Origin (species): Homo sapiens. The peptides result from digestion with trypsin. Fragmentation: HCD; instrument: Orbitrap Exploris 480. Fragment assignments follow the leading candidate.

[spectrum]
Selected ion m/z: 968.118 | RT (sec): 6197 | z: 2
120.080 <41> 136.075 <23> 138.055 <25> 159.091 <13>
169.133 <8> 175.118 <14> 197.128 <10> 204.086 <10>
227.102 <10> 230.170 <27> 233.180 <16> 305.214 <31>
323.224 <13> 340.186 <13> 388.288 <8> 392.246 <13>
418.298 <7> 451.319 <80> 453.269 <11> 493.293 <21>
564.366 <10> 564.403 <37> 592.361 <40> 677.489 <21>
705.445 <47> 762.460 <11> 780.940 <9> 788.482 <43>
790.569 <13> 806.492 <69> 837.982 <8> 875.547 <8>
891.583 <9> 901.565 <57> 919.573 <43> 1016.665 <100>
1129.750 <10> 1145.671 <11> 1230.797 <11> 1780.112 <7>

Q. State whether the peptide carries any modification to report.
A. Yes; a TMTpro tag on the N-terminus and a TMTpro tag on K12.

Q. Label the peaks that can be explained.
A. 227.102 -> int PE, 305.214 -> whole tag, 340.186 -> int IPE, 392.246 -> b1, 451.319 -> y1, 453.269 -> int IPEI, 493.293 -> b2, 564.366 -> a3, 564.403 -> y2, 592.361 -> b3, 677.489 -> y3, 705.445 -> b4, 788.482 -> b5-H2O, 790.569 -> y4, 806.492 -> b5, 891.583 -> a6, 901.565 -> b6-H2O, 919.573 -> b6, 1016.665 -> y6, 1129.750 -> y7, 1145.671 -> b8, 1230.797 -> y8

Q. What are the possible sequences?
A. (+304.21)-STVLTIPEIIIK(+304.21)
Probability: 0.99
Other possibilities: none

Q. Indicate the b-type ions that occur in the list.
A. b1, b2, b3, b4, b5, b6 and b8.

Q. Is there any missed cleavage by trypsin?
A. None present.

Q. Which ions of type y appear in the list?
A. y1, y2, y3, y4, y6, y7 and y8.